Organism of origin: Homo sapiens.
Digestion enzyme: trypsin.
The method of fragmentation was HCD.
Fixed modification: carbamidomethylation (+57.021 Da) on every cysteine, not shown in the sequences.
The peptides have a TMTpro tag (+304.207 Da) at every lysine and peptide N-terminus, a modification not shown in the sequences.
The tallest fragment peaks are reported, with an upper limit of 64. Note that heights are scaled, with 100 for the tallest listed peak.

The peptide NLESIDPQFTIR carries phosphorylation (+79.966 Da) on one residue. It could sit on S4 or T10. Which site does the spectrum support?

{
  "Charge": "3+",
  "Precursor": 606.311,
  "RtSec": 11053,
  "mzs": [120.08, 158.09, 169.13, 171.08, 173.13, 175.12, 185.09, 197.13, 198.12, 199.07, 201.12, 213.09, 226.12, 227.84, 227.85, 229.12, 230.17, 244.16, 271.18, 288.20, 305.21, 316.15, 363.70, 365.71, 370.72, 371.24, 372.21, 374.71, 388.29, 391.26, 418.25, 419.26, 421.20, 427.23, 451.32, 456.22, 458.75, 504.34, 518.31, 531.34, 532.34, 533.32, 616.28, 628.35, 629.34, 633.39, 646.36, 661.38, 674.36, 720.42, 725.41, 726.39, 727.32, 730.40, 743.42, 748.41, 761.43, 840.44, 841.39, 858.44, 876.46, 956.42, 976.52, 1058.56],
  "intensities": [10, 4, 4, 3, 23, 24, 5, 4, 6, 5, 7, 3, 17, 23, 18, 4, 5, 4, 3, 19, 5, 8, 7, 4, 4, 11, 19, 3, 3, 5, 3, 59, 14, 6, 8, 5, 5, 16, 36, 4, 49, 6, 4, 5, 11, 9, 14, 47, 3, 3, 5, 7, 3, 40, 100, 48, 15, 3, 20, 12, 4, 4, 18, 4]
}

Evidence: b4 at 748.41, y6 at 841.39 and b6 at 976.52. Fits T10. Does not fit S4. Result: site T10, NLESIDPQFT(ph)IR.

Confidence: 0.99
Ions assigned:
* 120.08 = immonium F
* 158.09 = y1-NH3
* 173.13 = int. SI-CO
* 175.12 = y1
* 185.09 = int. DP-CO
* 198.12 = int. PQ-CO
* 201.12 = int. SI
* 213.09 = int. DP
* 226.12 = int. PQ
* 229.12 = int. ID
* 271.18 = y2-NH3
* 288.20 = y2
* 305.21 = whole tag
* 316.15 = int. SID
* 371.24 = y3-H3PO4
* 372.21 = y6-H3PO4++
* 391.26 = a1
* 419.26 = b1
* 421.20 = y6++
* 504.34 = a2
* 518.31 = y4-H3PO4
* 532.34 = b2
* 616.28 = y4
* 633.39 = a3
* 646.36 = y5-H3PO4
* 661.38 = b3
* 720.42 = a4
* 727.32 = y5-NH3
* 730.40 = b4-H2O
* 743.42 = y6-H3PO4
* 748.41 = b4
* 841.39 = y6
* 858.44 = y7-H3PO4
* 956.42 = y7
* 976.52 = b6
* 1058.56 = y9-H3PO4